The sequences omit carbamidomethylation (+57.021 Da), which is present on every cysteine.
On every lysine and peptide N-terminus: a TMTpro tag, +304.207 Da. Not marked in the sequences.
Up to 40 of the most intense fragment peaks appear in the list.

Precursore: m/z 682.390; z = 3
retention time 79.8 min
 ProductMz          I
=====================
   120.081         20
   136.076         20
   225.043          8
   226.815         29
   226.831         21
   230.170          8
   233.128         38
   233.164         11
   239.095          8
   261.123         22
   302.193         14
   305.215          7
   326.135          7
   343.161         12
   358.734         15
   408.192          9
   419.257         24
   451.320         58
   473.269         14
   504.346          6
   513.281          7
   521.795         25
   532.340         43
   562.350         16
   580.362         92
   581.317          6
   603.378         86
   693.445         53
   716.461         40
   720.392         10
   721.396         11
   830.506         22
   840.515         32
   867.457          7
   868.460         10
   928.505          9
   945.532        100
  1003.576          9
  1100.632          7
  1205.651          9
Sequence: NIALNDPYFIEK
Estimated confidence: 99%
Modifications: only the fixed ones
Matched intensity: 78%
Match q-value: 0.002
Cleavage: one end was not made by the enzyme
Fragment annotation:
mz,ion
120.081,immonium F
136.076,immonium Y
233.128,PY-CO internal
261.123,PY internal
305.215,intact tag
343.161,LND internal
408.192,PYF internal
419.257,b1
451.320,y1
504.346,a2
532.340,b2
562.350,y2-H2O
580.362,y2
603.378,b3
693.445,y3
716.461,b4
830.506,b5
840.515,y4
928.505,b6-NH3
945.532,b6
1003.576,y5
1100.632,y6
1205.651,b8

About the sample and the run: Digestion protease: trypsin. Tandem mass spectra were obtained on Orbitrap Fusion Lumos.